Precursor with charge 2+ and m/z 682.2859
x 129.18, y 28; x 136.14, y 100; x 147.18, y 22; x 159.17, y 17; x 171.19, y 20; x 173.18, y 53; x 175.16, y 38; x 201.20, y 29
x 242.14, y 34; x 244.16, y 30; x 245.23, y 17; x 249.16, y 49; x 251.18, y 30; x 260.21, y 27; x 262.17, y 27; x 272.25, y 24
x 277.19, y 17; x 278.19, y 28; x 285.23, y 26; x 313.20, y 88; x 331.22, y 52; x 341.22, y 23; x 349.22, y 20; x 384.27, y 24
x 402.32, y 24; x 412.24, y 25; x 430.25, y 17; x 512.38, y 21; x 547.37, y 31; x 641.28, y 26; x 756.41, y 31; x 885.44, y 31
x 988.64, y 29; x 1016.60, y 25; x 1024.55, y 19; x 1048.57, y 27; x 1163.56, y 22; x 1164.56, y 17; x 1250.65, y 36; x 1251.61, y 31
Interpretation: ISDYEDESYSR
Match confidence: near certain
Modified residues: none; Monoisotopic mass: 1362.5576 Da; Precursor mass error: -0.2 ppm; Intensity explained: 42%; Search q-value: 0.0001; Residues the ladder does not order: S8-Y9
Ions assigned:
x 129.18, y 28, id ?; x 136.14, y 100, id imm. Y; x 147.18, y 22, id ?; x 159.17, y 17, id ?; x 171.19, y 20, id ?; x 173.18, y 53, id a(2)+; x 175.16, y 38, id y(1)+; x 201.20, y 29, id b(2)+
x 242.14, y 34, id ?; x 244.16, y 30, id y(2)-H2O+; x 245.23, y 17, id ?; x 249.16, y 49, id ?; x 251.18, y 30, id ?; x 260.21, y 27, id ?; x 262.17, y 27, id y(2)+; x 272.25, y 24, id ?
x 277.19, y 17, id ?; x 278.19, y 28, id ?; x 285.23, y 26, id ?; x 313.20, y 88, id ?; x 331.22, y 52, id ?; x 341.22, y 23, id ?; x 349.22, y 20, id ?; x 384.27, y 24, id ?
x 402.32, y 24, id ?; x 412.24, y 25, id ?; x 430.25, y 17, id ?; x 512.38, y 21, id y(4)+; x 547.37, y 31, id ?; x 641.28, y 26, id y(5)+; x 756.41, y 31, id y(6)+; x 885.44, y 31, id y(7)+
x 988.64, y 29, id ?; x 1016.60, y 25, id ?; x 1024.55, y 19, id ?; x 1048.57, y 27, id y(8)+; x 1163.56, y 22, id y(9)+; x 1164.56, y 17, id y(9)+ iso1; x 1250.65, y 36, id y(10)+; x 1251.61, y 31, id y(10)+ iso1

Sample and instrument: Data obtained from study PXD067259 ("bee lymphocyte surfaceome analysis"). The specimen is from Apis mellifera. Sample details: material: hemocytes; extract: cell-surface tryptic shaving peptides. Proteolytic enzyme: trypsin. Instrument = Orbitrap Exploris 240; fragmentation = HCD. The fragment scans are low resolution (about ±0.5 m/z).